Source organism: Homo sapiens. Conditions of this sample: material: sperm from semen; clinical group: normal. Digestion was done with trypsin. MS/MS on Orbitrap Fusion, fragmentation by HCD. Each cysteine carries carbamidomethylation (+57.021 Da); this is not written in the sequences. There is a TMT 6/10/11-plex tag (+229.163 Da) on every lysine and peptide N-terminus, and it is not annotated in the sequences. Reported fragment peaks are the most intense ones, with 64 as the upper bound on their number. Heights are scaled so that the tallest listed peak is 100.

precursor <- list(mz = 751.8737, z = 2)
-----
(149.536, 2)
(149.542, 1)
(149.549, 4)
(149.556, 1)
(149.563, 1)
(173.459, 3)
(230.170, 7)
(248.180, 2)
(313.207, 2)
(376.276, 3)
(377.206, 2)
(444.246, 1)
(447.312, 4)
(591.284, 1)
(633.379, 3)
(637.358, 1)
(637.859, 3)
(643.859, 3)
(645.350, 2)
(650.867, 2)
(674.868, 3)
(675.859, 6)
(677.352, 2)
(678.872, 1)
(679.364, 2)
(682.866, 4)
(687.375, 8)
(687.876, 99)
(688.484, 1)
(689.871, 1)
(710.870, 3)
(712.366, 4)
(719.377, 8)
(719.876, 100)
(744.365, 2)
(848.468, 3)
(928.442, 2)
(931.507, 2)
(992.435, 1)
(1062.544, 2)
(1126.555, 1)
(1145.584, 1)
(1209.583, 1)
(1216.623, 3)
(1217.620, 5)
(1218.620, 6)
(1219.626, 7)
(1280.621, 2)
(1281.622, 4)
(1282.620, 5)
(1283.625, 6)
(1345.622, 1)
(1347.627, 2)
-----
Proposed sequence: M[+15.9949]MM[+15.9949]QSGEAK, probability 0.55 / M[+15.9949]M[+15.9949]MQSGEAK, probability 0.35
Positional isomers that this scan does not fully resolve.
Source protein: ADP/ATP translocase 4 (SLC25A31, Q9H0C2) | Residues: 250-258 | Protein's organism: Homo sapiens
Fragment ions, taking the likeliest candidate:
-----
(149.536, 2) <unknown>
(149.542, 1) <unknown>
(149.549, 4) <unknown>
(149.556, 1) <unknown>
(149.563, 1) <unknown>
(173.459, 3) <unknown>
(230.170, 7) <whole tag>
(248.180, 2) <unknown>
(313.207, 2) <unknown>
(376.276, 3) <y1>
(377.206, 2) <b1>
(444.246, 1) <b2-CH4SO>
(447.312, 4) <y2>
(591.284, 1) <b3-CH4SO>
(633.379, 3) <y4>
(637.358, 1) <unknown>
(637.859, 3) <unknown>
(643.859, 3) <unknown>
(645.350, 2) <unknown>
(650.867, 2) <unknown>
(674.868, 3) <unknown>
(675.859, 6) <unknown>
(677.352, 2) <unknown>
(678.872, 1) <unknown>
(679.364, 2) <unknown>
(682.866, 4) <unknown>
(687.375, 8) <unknown>
(687.876, 99) <unknown>
(688.484, 1) <unknown>
(689.871, 1) <unknown>
(710.870, 3) <unknown>
(712.366, 4) <unknown>
(719.377, 8) <unknown>
(719.876, 100) <parent-CH4SO 2+>
(744.365, 2) <unknown>
(848.468, 3) <y6>
(928.442, 2) <unknown>
(931.507, 2) <y7-CH4SO>
(992.435, 1) <b7-CH4SO>
(1062.544, 2) <y8-CH4SO>
(1126.555, 1) <unknown>
(1145.584, 1) <unknown>
(1209.583, 1) <unknown>
(1216.623, 3) <unknown>
(1217.620, 5) <unknown>
(1218.620, 6) <unknown>
(1219.626, 7) <unknown>
(1280.621, 2) <unknown>
(1281.622, 4) <unknown>
(1282.620, 5) <unknown>
(1283.625, 6) <unknown>
(1345.622, 1) <unknown>
(1347.627, 2) <unknown>
-----